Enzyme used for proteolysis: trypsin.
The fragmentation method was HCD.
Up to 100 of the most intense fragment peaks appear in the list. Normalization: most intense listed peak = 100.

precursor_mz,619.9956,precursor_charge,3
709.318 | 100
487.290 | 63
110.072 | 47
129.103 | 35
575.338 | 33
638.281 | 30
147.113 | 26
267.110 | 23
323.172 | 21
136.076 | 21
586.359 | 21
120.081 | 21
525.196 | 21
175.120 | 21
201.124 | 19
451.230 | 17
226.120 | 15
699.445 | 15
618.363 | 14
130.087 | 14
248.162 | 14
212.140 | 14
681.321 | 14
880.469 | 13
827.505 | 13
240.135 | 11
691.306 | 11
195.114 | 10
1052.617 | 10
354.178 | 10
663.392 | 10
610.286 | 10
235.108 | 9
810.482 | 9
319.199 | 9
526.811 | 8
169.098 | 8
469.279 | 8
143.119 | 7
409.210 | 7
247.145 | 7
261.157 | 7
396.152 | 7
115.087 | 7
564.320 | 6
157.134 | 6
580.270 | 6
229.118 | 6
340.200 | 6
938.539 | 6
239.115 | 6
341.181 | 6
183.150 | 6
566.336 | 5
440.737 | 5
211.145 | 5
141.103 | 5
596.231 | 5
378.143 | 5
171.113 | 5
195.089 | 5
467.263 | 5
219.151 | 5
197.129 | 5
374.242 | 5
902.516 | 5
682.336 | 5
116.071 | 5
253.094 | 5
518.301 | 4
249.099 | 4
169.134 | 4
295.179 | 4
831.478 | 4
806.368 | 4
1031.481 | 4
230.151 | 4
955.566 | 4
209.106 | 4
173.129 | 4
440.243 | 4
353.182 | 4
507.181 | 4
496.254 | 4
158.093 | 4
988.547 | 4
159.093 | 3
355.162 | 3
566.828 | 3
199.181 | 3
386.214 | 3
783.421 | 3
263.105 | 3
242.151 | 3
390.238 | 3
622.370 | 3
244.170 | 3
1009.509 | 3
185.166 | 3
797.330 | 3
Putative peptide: HEEELAPPQQIVPAATK (0.99)
Modifications: none; Elemental formula: C82H132N22O27; Theoretical neutral mass: 1856.9632 Da; Precursor mass error: +0.9 ppm; Matched intensity: 70%; Bonds covered: 15 of 16; Neutral mass: 1856.965 Da
Assignments:
m/z 147.113: y1 +K
m/z 248.162: y2 +T
m/z 319.199: y3 +A
m/z 390.238: y4 +A
m/z 487.290: y5 +P
m/z 586.359: y6 +V
m/z 699.445: y7 +I
m/z 827.505: y8 +Q
m/z 955.566: y9 +Q
m/z 1052.617: y10 +P
m/z 526.811: y10 2+
m/z 575.338: y11 2+ +P
m/z 267.110: b2 +HE
m/z 396.152: b3 +E
m/z 525.196: b4 +E
m/z 263.105: b4 2+
m/z 638.281: b5 +L
m/z 709.318: b6 +A
m/z 355.162: b6 2+
m/z 806.368: b7 +P
m/z 1031.481: b9 +PQ
m/z 580.270: b10 2+ +Q
m/z 129.103: y1-H2O
m/z 130.087: y1-NH3
m/z 230.151: y2-H2O
m/z 116.071: y2-NH3 2+
m/z 469.279: y5-H2O
m/z 810.482: y8-NH3
m/z 938.539: y9-NH3
m/z 518.301: y10-NH3 2+
m/z 566.336: y11-H2O 2+
m/z 566.828: y11-NH3 2+
m/z 249.099: b2-H2O
m/z 378.143: b3-H2O
m/z 507.181: b4-H2O
m/z 691.306: b6-H2O
m/z 239.115: a2
m/z 610.286: a5
m/z 681.321: a6
m/z 141.103: AP-CO internal
m/z 169.098: AP internal
m/z 169.134: VP-CO internal
m/z 195.114: PP internal
m/z 197.129: VP internal
m/z 226.120: PQ internal
m/z 240.135: PAA internal
m/z 242.151: QI internal
m/z 323.172: PPQ internal
m/z 354.178: PQQ internal
m/z 451.230: PPQQ internal
m/z 467.263: PQQI internal
m/z 564.320: PPQQI internal
m/z 110.072: immonium H